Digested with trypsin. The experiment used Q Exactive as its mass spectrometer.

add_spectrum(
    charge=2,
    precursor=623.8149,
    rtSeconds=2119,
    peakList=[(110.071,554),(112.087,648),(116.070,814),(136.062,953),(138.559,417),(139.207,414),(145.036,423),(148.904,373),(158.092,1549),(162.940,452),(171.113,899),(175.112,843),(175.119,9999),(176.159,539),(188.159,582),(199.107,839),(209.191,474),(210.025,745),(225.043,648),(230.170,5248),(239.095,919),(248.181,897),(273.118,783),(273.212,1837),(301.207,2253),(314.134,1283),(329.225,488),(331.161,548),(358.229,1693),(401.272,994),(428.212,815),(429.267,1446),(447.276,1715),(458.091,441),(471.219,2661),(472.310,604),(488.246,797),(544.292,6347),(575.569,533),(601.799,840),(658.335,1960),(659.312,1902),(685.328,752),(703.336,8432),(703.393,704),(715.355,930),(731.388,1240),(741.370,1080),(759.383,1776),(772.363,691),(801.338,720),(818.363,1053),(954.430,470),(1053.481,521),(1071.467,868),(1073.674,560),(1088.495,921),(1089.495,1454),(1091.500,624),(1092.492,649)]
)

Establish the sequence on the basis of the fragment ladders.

The 2+ precursor at m/z 623.8149 corresponds to a neutral mass of 1245.615 Da.

y series, C-terminal residue first, counted from water plus a proton (19.018):
y1 175.119: +156.101 = R
y? 488.246: +313.127 = an unresolved gap
y? 703.336: +215.090 = a gap, perhaps N + T, or Q + S
y? 818.363: +115.027 = D
Interval from the last y ion to the full peptide (MH+): 428.26 = a gap, perhaps A + Q, after taking off the terminal +229.16

Series: b; read from: N-terminus; start: a proton (1.007):
b1 301.207: +300.200 = A with the terminal +229.16
b2 358.229: +57.022 = G
b3 429.267: +71.038 = A
b4 544.292: +115.025 = D
b? 658.335: +114.043 = tentatively N, or G + G
b? 759.383: +101.048 = T

The steps fix [TMT6plex]-AGAD[114.043 Da]T[313.127 Da]R, where a mass stands for residues that they leave open.

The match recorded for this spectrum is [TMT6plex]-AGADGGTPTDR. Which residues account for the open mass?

114.043 = GG (calculated 114.043)
313.127 = PTD (calculated 313.127)
The peptide's calculated mass is 1245.615 Da.

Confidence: firm, 99%
Assigned peaks: 175.119 is y1, 488.246 is y4, 703.336 is y7, 818.363 is y8, 301.207 is b1, 358.229 is b2, 429.267 is b3, 544.292 is b4, 658.335 is b6, 759.383 is b7, 158.092 is y1-17, 273.118 is y2-17, 471.219 is y4-17, 685.328 is y7-18, 801.338 is y8-17, 741.370 is b7-18, 273.212 is a1, 401.272 is a3, 731.388 is a7, 171.113 is internal TP-28, 199.107 is internal TP, 314.134 is internal PTD, 112.087 is Imm-R-17, 230.170 is cleaved tag